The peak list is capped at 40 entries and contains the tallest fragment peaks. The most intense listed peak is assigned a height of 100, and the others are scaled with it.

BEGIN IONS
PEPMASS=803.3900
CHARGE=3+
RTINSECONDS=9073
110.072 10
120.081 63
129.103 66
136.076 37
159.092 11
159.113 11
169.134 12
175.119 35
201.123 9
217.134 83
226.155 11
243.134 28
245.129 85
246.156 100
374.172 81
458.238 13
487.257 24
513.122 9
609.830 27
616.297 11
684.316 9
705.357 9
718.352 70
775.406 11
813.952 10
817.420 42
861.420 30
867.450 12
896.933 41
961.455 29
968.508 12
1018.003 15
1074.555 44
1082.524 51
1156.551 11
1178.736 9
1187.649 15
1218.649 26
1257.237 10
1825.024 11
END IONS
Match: PFELEAFYTNLHEVPYPDAR
Conf.: near certain
Modifications: none
Explained intensity: 71%
From protein: Heat shock 70 kDa protein 4L (HSPA4L, O95757)
Residues: 439-458
Protein's organism: Homo sapiens
Precursor neutral mass: 2407.148 Da
Residues whose order the peaks leave open: P1-F2, F7-E13, P15-Y16, P17-D18
Fragment matches: 175.119 (y1), 246.156 (y2), 458.238 (y4), 718.352 (y6), 817.420 (y7), 861.420 (y14 2+), 896.933 (y15 2+), 961.455 (y16 2+), 1018.003 (y17 2+), 1082.524 (y18 2+), 245.129 (b2), 374.172 (b3), 487.257 (b4), 616.297 (b5), 217.134 (a2), 243.134 (internal EL), 110.072 (imm(H)), 120.081 (imm(F)), 136.076 (imm(Y))

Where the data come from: The sample was obtained from Homo sapiens. Experimental condition: strain: K562; material: cytoplasmic fraction; extract: total protein; method: nanoLC-MS/MS Q Exactive Plus, data-dependent. Fragmentation was carried out by HCD.